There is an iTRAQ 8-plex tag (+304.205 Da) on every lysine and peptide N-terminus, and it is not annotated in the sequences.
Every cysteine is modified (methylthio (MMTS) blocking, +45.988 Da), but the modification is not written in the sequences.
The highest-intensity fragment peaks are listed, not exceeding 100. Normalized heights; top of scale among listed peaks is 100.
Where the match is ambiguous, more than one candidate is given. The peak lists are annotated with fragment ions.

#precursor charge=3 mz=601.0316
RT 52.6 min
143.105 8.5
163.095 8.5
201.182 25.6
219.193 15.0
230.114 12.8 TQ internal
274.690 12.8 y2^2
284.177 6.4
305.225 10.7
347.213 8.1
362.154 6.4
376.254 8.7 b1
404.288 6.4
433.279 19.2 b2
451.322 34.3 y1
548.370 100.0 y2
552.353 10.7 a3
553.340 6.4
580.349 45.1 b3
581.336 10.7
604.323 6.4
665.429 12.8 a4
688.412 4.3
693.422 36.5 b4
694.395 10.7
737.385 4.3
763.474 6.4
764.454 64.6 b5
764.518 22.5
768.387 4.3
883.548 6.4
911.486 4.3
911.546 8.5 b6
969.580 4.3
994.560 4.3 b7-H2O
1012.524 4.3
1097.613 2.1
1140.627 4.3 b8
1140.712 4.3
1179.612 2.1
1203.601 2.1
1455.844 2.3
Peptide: AGFLAFTQLPK, confident
Modifications: only the fixed ones | Chemical formula: C72[13C]14H137N19[15N]2O20 | Calculated monoisotopic mass: 1800.0759 Da | Precursor mass error: -1.6 ppm | Matched intensity: 65% | Cleavages seen: 9 of 10 | From protein: DnaJ homolog subfamily C member 13 (DNAJC13, O75165) | Observed mass: 1800.073 Da | Order not shown by the fragments: T7-Q8

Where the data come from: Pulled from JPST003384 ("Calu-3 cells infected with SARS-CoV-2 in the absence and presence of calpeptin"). Origin (species): Homo sapiens. Cell lysate proteins digested and fractionated (apparently cation exchange, CEX fractions); 85 min LC gradient on a TripleTOF 5600. Recorded for this sample: strain: Calu-3; material: cells. The protease here was trypsin. These spectra were measured on TripleTOF 5600.